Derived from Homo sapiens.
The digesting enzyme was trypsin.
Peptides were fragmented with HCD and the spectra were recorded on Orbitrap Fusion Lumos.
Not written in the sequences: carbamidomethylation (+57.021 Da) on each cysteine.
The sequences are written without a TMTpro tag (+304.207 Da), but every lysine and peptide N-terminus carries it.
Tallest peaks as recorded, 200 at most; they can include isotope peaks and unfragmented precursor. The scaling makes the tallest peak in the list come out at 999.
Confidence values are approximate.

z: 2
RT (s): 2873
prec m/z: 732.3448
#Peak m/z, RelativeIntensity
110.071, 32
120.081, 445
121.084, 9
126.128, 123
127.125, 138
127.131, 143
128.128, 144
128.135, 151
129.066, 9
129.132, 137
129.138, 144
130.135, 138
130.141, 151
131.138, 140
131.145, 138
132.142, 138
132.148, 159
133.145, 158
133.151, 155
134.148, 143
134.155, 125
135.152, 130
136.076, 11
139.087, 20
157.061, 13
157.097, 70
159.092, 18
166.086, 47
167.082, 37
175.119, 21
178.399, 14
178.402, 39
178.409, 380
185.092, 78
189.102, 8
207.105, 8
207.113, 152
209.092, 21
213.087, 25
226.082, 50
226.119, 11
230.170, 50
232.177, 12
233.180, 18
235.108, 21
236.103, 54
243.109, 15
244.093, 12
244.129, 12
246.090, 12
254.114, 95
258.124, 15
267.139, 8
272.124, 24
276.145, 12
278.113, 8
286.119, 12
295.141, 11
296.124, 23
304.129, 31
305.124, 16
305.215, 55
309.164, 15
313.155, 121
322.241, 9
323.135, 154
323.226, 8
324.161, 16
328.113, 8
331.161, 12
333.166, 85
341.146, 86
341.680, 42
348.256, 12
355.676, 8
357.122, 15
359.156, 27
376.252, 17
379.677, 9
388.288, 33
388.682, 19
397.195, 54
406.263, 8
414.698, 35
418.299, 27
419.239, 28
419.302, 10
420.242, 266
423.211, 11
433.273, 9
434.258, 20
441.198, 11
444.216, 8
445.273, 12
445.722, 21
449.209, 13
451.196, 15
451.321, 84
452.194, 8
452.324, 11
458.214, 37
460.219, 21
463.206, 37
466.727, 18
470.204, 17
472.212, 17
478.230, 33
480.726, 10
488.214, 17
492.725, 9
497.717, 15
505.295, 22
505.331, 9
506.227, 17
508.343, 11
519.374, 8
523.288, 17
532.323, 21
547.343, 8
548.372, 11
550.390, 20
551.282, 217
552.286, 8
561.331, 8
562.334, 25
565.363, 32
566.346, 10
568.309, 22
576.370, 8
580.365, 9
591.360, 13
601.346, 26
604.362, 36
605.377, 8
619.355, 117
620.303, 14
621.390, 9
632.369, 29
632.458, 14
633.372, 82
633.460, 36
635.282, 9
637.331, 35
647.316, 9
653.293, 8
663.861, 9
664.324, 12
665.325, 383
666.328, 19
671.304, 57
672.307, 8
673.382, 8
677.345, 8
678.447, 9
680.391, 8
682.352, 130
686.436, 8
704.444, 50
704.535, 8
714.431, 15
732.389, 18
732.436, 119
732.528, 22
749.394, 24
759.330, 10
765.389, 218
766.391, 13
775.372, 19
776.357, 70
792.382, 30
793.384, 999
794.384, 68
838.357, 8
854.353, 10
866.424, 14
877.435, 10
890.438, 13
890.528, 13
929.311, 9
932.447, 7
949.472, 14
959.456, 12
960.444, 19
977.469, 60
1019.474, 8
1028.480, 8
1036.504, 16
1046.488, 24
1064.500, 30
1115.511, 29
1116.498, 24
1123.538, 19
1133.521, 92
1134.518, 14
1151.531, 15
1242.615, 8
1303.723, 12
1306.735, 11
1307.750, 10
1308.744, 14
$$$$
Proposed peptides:
1. DMNQPSSSFF - 99%
Formula: C58[13C]7H95N13[15N]2O21S | Theoretical neutral mass: 1462.6723 Da | Mass error: +1.9 ppm | Backbone bonds with an ion: 9 of 9 | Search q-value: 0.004 | Taxon: Homo sapiens | Precursor neutral mass: 1462.675 Da | Residues whose order the peaks leave open: none
Identified fragments: b(4) = 793.38, immonium F = 120.08, b(3) = 665.33, b(1) = 420.24, a(4) = 765.39, b(2) = 551.28, reporter = 132.15, reporter = 133.15, reporter = 133.15, internal SF-CO = 207.11, reporter = 130.14, reporter = 128.14, reporter = 129.14, reporter = 128.13, reporter = 127.13, reporter = 134.15, reporter = 131.14, reporter = 130.14, reporter = 132.14, reporter = 131.15, reporter = 127.13, reporter = 129.13, reporter = 135.15, reporter = 134.16, reporter = 126.13, y(2) = 313.16, internal PSS-H2O = 254.11, b(8)-H2O = 1133.52, internal PS = 185.09, internal PS-CO = 157.10, b(4)-NH3 = 776.36, b(4) M+1 = 794.38, b(6) = 977.47, y(6) = 671.30, tag ion = 305.22, y(1) = 166.09, internal PS-H2O = 167.08, a(3) = 637.33, b(7) = 1064.50, internal PSSS = 359.16, b(7)-H2O = 1046.49, internal PSS = 272.12, internal SF = 235.11, b(4)-H2O = 775.37, a(8) = 1123.54, b(3) M+1 = 666.33, b(6)-NH3 = 960.44, internal PSSSF = 506.23, a(2) = 523.29, a(7) = 1036.50, b(8) = 1151.53, internal NQ = 243.11, a(6) = 949.47, b(8)-H2O M+1 = 1134.52, b(5) = 890.44, a(4) M+1 = 766.39, internal MN = 246.09, b(6)-H2O = 959.46, internal QP = 226.12, b(3)-H2O = 647.32, immonium F M+1 = 121.08, b(2) M+1 = 552.29, y(6) M+1 = 672.31, y(6)-H2O = 653.29